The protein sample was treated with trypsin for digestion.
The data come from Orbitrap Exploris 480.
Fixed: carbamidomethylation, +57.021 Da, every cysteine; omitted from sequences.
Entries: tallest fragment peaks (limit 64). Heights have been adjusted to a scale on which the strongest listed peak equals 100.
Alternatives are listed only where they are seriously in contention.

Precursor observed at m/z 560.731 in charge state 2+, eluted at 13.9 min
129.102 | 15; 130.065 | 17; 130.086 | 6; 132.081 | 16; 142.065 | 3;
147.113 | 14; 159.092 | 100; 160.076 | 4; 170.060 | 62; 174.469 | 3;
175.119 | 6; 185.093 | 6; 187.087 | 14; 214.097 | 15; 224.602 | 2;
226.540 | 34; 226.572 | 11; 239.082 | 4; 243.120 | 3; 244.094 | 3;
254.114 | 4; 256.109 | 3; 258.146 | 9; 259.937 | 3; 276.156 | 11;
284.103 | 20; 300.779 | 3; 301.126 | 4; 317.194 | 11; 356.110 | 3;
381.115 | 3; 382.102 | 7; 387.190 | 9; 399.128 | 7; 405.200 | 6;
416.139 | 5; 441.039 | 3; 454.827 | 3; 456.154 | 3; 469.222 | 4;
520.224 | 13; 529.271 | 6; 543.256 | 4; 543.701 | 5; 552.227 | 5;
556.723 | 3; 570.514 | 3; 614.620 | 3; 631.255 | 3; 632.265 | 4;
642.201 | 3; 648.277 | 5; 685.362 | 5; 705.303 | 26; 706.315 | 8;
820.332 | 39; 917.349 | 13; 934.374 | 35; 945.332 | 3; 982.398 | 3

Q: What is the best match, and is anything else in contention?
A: WNDGQDEEK (0.99)

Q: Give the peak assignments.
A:
m/z 147.113: y1+
m/z 276.156: y2+
m/z 405.200: y3+
m/z 520.224: y4+
m/z 648.277: y5+
m/z 705.303: y6+
m/z 820.332: y7+
m/z 934.374: y8+
m/z 301.126: b2+
m/z 129.102: y1-H2O+
m/z 130.086: y1-NH3+
m/z 258.146: y2-H2O+
m/z 387.190: y3-H2O+
m/z 631.255: y5-NH3+
m/z 917.349: y8-NH3+
m/z 284.103: b2-NH3+
m/z 399.128: b3-NH3+
m/z 456.154: b4-NH3+
m/z 244.094: int. QD
m/z 416.139: int. DGQD
m/z 159.092: imm W

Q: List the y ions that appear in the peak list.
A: y1, y2, y3, y4, y5, y6, y7 and y8.

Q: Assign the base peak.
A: The ion at m/z 159.092 is imm W, corresponding to the immonium ion of tryptophan.

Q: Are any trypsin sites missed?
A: Zero missed sites.

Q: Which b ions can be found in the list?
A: b2.